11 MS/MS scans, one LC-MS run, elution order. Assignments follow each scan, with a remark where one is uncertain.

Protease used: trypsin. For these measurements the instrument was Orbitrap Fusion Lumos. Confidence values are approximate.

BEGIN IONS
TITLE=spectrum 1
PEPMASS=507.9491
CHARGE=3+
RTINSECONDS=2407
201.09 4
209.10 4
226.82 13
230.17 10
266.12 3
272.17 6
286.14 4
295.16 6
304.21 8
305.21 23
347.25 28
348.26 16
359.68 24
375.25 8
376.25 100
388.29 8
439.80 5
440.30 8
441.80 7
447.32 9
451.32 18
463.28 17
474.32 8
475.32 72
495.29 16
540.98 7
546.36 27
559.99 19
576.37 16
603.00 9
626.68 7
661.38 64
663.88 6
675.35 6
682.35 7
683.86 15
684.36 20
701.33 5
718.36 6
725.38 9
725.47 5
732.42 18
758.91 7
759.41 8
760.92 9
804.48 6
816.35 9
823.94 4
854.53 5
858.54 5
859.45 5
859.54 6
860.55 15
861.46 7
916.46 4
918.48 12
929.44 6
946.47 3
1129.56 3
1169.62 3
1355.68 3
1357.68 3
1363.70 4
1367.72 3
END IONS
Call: [TMTpro]-ASIIDESNGRR
ID confidence: leaning
Peaks accounted for: y5^2 at 295.16 | whole tag at 305.21 | a1 at 348.26 | y6^2 at 359.68 | b1 at 376.25 | b2 at 463.28 | b3 at 576.37 | y6-NH3 at 701.33 | y6 at 718.36 | b5 at 804.48 | y7-NH3 at 816.35 | y8-NH3 at 929.44 | y8 at 946.47 | y10-NH3 at 1129.56

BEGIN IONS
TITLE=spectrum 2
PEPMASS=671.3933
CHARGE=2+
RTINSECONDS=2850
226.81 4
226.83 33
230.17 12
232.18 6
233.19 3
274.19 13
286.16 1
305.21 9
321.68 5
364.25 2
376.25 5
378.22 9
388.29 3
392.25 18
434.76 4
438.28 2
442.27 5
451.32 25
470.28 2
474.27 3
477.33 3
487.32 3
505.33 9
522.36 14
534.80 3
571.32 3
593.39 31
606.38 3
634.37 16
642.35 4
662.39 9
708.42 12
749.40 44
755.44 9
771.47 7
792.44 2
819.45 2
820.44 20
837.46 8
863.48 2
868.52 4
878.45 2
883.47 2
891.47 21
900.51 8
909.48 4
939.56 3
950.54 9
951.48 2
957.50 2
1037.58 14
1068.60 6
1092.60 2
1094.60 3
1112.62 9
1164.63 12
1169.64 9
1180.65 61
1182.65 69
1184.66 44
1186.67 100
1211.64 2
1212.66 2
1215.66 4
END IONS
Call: [TMTpro]-SLEDAAK[TMTpro]
ID confidence: fairly confident
Peaks accounted for: whole tag at 305.21 | a1 at 364.25 | b1 at 392.25 | y1 at 451.32 | a2 at 477.33 | b2-H2O at 487.32 | b2 at 505.33 | y2 at 522.36 | y3 at 593.39 | a3 at 606.38 | b3 at 634.37 | precursor-H2O^2 at 662.39 | y4 at 708.42 | b4 at 749.40 | a5 at 792.44 | y5-H2O at 819.45 | b5 at 820.44 | y5 at 837.46 | a6 at 863.48 | b6 at 891.47 | y6 at 950.54

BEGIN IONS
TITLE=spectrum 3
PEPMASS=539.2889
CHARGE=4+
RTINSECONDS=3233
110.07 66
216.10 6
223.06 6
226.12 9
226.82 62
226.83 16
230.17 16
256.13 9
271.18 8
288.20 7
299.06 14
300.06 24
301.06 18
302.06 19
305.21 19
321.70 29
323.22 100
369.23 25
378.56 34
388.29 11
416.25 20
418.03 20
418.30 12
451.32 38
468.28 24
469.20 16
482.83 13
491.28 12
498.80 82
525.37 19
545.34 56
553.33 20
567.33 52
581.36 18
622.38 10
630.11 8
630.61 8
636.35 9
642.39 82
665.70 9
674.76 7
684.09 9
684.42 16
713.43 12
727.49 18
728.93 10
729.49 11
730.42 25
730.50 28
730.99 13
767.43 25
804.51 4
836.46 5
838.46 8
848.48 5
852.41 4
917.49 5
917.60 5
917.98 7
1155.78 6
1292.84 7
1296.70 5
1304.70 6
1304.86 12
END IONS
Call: [TMTpro]-YLADAPQQDPEGNK[TMTpro]
ID confidence: fairly confident
Peaks accounted for: whole tag at 305.21 | y1 at 451.32 | b1 at 468.28 | b2 at 581.36 | y3 at 622.38 | b4 at 767.43 | b5 at 838.46 | y5 at 848.48

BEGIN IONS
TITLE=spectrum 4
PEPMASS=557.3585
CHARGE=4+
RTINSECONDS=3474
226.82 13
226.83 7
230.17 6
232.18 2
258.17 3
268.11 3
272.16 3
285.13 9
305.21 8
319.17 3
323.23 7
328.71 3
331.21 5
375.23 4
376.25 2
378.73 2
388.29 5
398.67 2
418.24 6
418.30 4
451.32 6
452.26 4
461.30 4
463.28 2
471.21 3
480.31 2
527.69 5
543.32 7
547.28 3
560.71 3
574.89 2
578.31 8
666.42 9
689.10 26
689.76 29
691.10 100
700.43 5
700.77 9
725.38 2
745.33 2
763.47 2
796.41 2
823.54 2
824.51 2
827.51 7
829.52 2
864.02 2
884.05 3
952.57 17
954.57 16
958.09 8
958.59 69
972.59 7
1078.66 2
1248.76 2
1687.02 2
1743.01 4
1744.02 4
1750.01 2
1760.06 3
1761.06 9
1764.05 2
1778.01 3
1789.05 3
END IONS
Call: [TMTpro]-LGAK[TMTpro]GIK[TMTpro]VEVSGR
ID confidence: fairly confident
Peaks accounted for: whole tag at 305.21 | y3 at 319.17 | y4 at 418.24 | b1 at 418.30 | b7^3 at 527.69 | y5 at 547.28 | b8^3 at 560.71 | b6^2 at 574.89 | y7 at 1078.66 | y9 at 1248.76

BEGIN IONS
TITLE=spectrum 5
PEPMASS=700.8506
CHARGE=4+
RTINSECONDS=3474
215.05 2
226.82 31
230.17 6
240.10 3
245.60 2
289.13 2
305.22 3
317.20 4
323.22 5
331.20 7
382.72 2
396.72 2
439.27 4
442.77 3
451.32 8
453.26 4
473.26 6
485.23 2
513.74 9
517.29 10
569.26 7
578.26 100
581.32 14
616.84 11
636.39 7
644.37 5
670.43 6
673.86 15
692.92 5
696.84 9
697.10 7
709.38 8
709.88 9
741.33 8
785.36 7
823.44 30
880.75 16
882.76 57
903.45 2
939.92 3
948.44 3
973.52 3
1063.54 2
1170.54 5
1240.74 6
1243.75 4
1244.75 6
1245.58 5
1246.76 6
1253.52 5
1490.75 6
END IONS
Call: [TMTpro]-RAEMLQQANALDERESFSNMR
ID confidence: confident
Peaks accounted for: y2-NH3 at 289.13 | whole tag at 305.22 | b3^2 at 331.20 | b4^2 at 396.72 | b5^2 at 453.26 | y8^2 at 513.74 | b6^2 at 517.29 | y9-H2O^2 at 569.26 | y9^2 at 578.26 | b7^2 at 581.32 | b8^2 at 616.84 | b3-NH3 at 644.37 | b9^2 at 673.86 | b10^2 at 709.38 | b10^2 13C at 709.88 | y6 at 741.33 | b12^2 at 823.44 | y16-NH3^2 at 939.92 | y16^2 at 948.44 | y20^2 at 1170.54 | y10-NH3 at 1253.52

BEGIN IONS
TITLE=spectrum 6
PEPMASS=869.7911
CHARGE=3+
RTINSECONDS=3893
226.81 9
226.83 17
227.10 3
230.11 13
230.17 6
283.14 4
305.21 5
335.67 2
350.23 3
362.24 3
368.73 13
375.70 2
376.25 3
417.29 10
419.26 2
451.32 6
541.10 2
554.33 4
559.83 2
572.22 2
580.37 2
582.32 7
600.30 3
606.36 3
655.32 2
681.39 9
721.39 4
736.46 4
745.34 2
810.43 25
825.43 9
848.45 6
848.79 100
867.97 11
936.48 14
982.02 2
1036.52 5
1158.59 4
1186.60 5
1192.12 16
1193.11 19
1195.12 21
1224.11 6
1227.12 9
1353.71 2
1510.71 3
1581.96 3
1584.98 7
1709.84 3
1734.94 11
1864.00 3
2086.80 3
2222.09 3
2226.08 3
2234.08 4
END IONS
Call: [TMTpro]-GGYVEPEYIDAMLEREK[TMTpro]
ID confidence: confident
Peaks accounted for: whole tag at 305.21 | b1 at 362.24 | y3^2 at 368.73 | b2 at 419.26 | y1 at 451.32 | a3 at 554.33 | b3 at 582.32 | b4 at 681.39 | y3 at 736.46 | b5 at 810.43 | b7 at 1036.52

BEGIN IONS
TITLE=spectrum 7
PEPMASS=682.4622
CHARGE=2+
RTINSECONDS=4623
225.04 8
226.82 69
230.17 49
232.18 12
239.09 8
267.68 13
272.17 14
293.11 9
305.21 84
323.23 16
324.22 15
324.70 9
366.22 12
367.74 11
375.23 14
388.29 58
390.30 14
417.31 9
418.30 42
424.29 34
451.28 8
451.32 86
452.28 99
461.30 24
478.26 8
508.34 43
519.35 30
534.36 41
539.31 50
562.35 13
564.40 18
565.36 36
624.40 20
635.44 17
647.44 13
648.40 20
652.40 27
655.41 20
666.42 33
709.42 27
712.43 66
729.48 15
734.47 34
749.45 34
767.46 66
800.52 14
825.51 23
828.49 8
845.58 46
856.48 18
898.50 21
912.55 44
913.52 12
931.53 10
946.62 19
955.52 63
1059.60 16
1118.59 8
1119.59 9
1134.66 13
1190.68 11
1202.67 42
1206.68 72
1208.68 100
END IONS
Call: [TMTpro]-LTPLALK[TMTpro]
ID confidence: tentative
Peaks accounted for: whole tag at 305.21 | a1 at 390.30 | b1 at 418.30 | y1 at 451.32 | b2 at 519.35 | y2 at 564.40 | y3 at 635.44 | b4 at 729.48 | b5 at 800.52 | y5 at 845.58 | y6 at 946.62
Probably co-isolated: [TMTpro]-FSIGFGK[TMTpro] [z=2] - y2 at 508.34 | b2 at 539.31 | b3 at 652.40 | y3 at 655.41 | b4 at 709.42 | y4 at 712.43 | y5 at 825.51 | b5 at 856.48 | y6 at 912.55

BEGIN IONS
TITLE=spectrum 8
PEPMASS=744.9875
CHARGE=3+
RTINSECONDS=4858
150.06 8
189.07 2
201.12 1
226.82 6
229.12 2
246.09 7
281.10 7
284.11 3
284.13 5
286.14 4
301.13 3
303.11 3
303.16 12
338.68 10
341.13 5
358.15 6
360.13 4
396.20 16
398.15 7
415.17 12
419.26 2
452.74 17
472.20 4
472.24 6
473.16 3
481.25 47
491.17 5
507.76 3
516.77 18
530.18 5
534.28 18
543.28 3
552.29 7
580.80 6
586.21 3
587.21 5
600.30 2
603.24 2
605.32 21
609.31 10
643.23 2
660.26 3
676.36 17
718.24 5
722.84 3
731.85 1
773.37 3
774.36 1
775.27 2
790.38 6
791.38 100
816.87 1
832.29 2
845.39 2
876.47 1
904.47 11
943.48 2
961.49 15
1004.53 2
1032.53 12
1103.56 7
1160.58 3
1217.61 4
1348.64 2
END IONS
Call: [TMTpro]-NDAADLGAAGGMGGMGGMGGMM
ID confidence: confident
Peaks accounted for: y1 at 150.06 | GM internal at 189.07 | DL-CO internal at 201.12 | DL internal at 229.12 | GGM internal at 246.09 | y2 at 281.10 | DLG internal at 286.14 | GGMG internal at 303.11 | b1 at 419.26 | b2 at 534.28 | b3 at 605.32 | b4 at 676.36 | b5-H2O at 773.37 | b5-NH3 at 774.36 | b5 at 791.38 | a6 at 876.47 | b6 at 904.47 | b7-H2O at 943.48 | b7 at 961.49 | a8 at 1004.53 | b8 at 1032.53 | b9 at 1103.56 | b10 at 1160.58 | b11 at 1217.61 | b12 at 1348.64

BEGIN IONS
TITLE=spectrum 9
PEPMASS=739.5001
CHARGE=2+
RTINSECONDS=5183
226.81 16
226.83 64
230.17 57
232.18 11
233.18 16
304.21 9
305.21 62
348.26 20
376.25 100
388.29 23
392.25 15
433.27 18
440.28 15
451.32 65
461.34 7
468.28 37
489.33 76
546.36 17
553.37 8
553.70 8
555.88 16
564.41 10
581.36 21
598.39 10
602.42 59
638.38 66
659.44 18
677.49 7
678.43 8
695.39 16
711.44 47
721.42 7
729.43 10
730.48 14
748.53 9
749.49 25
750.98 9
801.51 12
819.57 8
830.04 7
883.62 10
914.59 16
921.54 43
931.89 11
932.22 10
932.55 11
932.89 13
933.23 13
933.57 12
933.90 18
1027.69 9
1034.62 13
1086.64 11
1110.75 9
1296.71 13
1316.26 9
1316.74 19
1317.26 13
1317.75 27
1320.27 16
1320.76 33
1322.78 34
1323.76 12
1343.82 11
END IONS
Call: [TMTpro]-QILAALIK[TMTpro]
ID confidence: fairly confident
Peaks accounted for: whole tag at 305.21 | b1 at 433.27 | y1 at 451.32 | b2 at 546.36 | y2 at 564.41 | b3 at 659.44 | y3 at 677.49 | b4 at 730.48 | y4 at 748.53 | b5 at 801.51 | y5 at 819.57 | b6 at 914.59 | b7 at 1027.69

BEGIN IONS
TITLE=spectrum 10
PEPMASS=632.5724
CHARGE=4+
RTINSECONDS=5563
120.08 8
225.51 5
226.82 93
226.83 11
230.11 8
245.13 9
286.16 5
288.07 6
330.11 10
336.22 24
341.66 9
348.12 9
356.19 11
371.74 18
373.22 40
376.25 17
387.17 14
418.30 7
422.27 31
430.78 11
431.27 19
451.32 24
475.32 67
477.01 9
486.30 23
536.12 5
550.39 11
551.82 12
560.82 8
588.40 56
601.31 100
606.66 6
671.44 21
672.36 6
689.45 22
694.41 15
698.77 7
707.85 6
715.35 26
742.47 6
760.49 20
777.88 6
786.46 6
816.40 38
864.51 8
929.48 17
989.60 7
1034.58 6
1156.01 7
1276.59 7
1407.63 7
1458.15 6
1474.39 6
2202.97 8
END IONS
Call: [TMTpro]-AVITATQMMESMITNPMPTR
ID confidence: confident
Peaks accounted for: TQ internal at 230.11 | MES-H2O internal at 330.11 | MES internal at 348.12 | y3-NH3 at 356.19 | y3 at 373.22 | b1 at 376.25 | b2 at 475.32 | b3 at 588.40 | y5 at 601.31 | b4-H2O at 671.44 | b4 at 689.45 | y6 at 715.35 | b5-H2O at 742.47 | b5 at 760.49 | y7 at 816.40 | y8 at 929.48 | b7 at 989.60 | y12 at 1407.63

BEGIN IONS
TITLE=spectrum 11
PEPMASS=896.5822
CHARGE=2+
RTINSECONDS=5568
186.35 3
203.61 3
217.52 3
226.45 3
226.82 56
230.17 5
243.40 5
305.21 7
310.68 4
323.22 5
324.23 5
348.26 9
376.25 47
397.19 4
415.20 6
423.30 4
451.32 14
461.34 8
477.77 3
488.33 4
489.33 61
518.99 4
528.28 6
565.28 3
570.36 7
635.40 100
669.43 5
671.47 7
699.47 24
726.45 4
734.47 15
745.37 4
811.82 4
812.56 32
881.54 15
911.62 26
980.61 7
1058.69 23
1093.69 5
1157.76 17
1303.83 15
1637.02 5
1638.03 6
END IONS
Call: [TMTpro]-ALPLLVFVPSK[TMTpro]
ID confidence: confident
Peaks accounted for: whole tag at 305.21 | LPL internal at 324.23 | a1 at 348.26 | b1 at 376.25 | PLLV internal at 423.30 | y1 at 451.32 | a2 at 461.34 | b2 at 489.33 | PLLVF internal at 570.36 | y3 at 635.40 | PLLVFV internal at 669.43 | a4 at 671.47 | b4 at 699.47 | y4 at 734.47 | b5 at 812.56 | y5 at 881.54 | b6 at 911.62 | y6 at 980.61 | b7 at 1058.69 | y7 at 1093.69 | b8 at 1157.76 | y9 at 1303.83